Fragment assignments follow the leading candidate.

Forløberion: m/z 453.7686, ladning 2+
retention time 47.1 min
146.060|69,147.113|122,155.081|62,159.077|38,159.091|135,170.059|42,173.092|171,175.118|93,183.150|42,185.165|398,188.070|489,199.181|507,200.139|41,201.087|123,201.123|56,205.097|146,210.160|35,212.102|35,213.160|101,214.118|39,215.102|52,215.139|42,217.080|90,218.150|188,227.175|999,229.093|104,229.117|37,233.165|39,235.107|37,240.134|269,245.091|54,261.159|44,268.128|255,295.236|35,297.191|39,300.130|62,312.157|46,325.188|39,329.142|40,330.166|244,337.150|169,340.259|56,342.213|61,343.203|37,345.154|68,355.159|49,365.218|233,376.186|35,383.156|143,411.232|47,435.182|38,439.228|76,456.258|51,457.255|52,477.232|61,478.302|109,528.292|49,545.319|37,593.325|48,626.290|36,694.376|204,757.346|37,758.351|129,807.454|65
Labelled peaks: y1 147.11, a2 185.17, y2-H2O 200.14, y2-NH3 201.12, b2 213.16, y2 218.15, internal-LTD-H2O 312.16, internal-LTD 330.17, y3 365.22, internal-DIF 376.19, internal-TDIF 477.23, y4 478.30, y5 593.33, y6 694.38, y7 807.45
Possible peptides:
1. VLTDIFAK: 99%
Monoisotopic mass: 905.5222 Da | Species: Homo sapiens | Specificity: one end was not made by the enzyme | Order taken from the database: none

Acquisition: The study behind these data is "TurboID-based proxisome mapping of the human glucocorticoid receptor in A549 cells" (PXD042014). Organism of origin: Homo sapiens. The digesting enzyme was trypsin. Measured on Q Exactive HF (HCD).